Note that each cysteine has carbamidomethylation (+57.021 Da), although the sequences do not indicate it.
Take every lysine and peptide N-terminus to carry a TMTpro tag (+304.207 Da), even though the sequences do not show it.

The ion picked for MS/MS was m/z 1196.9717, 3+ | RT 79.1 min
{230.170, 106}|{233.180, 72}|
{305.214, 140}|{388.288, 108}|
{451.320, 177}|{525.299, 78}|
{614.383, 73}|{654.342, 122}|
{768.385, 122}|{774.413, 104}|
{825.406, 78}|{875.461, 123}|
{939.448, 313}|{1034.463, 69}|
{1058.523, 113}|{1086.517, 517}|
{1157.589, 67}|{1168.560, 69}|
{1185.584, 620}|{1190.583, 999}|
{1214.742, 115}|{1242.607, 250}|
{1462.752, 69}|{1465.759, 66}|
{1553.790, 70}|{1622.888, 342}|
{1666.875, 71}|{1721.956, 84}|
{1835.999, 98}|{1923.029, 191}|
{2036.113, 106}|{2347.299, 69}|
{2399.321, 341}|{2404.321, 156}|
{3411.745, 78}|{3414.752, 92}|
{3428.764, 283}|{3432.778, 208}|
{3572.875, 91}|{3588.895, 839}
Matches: {"GYENGNFVGPTIISNVKPSMTCYK": "99%"}
Calculated mass: 3587.8938 Da | Cleavages seen: 18 of 23 | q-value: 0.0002 | From protein: Methylmalonate-semialdehyde/malonate-semialdehyde dehydrogenase [acylating], mitochondrial (Aldh6a1, Q02253) | Location: 392-415 | Observed mass: 3587.893 Da | Order taken from the database: G1-Y2, P10-I12, P18-M20
Labelled peaks: 451.320 y1 +K, 614.383 y2 +Y, 774.413 y3 +C, 875.461 y4 +T, 1190.583 y7 +PSM, 1622.888 y8 +K, 1721.956 y9 +V, 1835.999 y10 +N, 1923.029 y11 +S, 2036.113 y12 +I, 2347.299 y15 +PTI, 2404.321 y16 +G, 525.299 b2 +GY, 654.342 b3 +E, 768.385 b4 +N, 825.406 b5 +G, 939.448 b6 +N, 1086.517 b7 +F, 1185.584 b8 +V, 1242.607 b9 +G, 1553.790 b12 +PTI, 1666.875 b13 +I, 2399.321 b17, 1168.560 b8-NH3, 1058.523 a7, 1157.589 a8, 3588.895 prec, 305.214 whole tag

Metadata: Biological source: Rattus norvegicus. Recorded for this sample: material: hippocampus; time: aged (70 weeks old at start); tmt mix: ethanol gavage and water gavage rats; fraction: 16. The peptides result from digestion with trypsin. Run on Q Exactive HF.